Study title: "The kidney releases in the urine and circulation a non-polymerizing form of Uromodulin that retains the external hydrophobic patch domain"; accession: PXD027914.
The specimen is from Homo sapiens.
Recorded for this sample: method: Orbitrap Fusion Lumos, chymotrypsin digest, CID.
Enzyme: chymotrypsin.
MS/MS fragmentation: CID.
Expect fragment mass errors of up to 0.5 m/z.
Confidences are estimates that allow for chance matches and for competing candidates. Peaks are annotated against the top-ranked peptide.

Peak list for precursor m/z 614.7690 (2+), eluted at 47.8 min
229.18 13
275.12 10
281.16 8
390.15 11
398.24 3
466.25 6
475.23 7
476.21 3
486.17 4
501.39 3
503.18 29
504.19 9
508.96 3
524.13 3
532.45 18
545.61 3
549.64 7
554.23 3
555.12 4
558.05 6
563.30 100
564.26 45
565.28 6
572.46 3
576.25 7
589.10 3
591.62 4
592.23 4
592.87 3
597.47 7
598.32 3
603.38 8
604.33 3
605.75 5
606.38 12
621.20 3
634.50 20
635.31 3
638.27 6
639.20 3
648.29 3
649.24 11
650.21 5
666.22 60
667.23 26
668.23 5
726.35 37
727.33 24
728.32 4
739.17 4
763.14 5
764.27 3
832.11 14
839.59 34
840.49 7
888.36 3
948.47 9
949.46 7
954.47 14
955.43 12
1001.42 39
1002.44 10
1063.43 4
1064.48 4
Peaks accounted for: 275.12 = b2 | 281.16 = y2 | 390.15 = b3 | 466.25 = y4 | 475.23 = a4 | 486.17 = b4-NH3 | 503.18 = b4 | 504.19 = b4 isotope | 532.45 = b9 2+ | 563.30 = y5 | 564.26 = y5 isotope | 605.75 = p-H2O 2+ | 638.27 = a5 | 648.29 = b5-H2O | 649.24 = b5-NH3 | 650.21 = b5-NH3 isotope | 666.22 = b5 | 667.23 = b5 isotope | 726.35 = y6 | 839.59 = y7 | 840.49 = y7 isotope | 948.47 = b8 | 949.46 = b8 isotope | 954.47 = y8 | 1063.43 = b9
Call: NC[Carbamidomethyl]DIYPGKDF
Probability: 99%
Competing matches: none found
Modified residues: carbamidomethylation on C2 | Formula: C54H77N13O18S | Bonds covered: 7 of 9 | Neutral mass: 1227.523 Da | Specificity: one end was not made by the enzyme